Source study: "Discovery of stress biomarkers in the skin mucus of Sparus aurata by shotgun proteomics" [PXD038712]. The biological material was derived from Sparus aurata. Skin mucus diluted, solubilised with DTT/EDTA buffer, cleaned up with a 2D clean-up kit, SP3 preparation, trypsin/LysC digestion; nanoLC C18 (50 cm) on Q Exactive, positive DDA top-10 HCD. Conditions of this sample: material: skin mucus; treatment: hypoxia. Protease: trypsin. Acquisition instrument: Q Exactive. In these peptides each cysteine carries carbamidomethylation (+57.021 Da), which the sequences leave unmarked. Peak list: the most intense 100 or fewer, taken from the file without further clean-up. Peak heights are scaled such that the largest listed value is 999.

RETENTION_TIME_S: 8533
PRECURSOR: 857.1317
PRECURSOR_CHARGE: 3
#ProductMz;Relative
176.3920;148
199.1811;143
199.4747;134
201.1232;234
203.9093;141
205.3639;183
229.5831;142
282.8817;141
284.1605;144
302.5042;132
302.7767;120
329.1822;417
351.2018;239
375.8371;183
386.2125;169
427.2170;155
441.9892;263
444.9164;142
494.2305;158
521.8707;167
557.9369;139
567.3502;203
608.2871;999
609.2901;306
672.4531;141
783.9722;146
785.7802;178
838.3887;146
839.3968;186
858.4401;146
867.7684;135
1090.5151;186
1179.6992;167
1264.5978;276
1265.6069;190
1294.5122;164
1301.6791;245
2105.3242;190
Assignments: 351.2018 is y3 +FGK, 608.2871 is y5 +PC, 838.3887 is y7 +MV, 1264.5978 is y11, 201.1232 is b2 +SL, 329.1822 is b3 +Q, 427.2170 is IPSE internal, 567.3502 is PDIKL internal, 609.2901 is y5 13C, 1265.6069 is y11 13C
Shortlist:
1) SLQVPDIKLPTIPSELMVPCFGK (confidence 0.90)
Molecular formula: C117H193N27O33S2 | Precursor error: +1.4 ppm | Explained intensity: 41% | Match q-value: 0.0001 | From protein: Vitellogenin domain-containing protein (apobb.1, A0A671W882) | Precursor neutral mass: 2568.373 Da | Order not shown by the fragments: S1-L2, V4-I12, P13-L16, M17-V18, P19-C20, F21-K23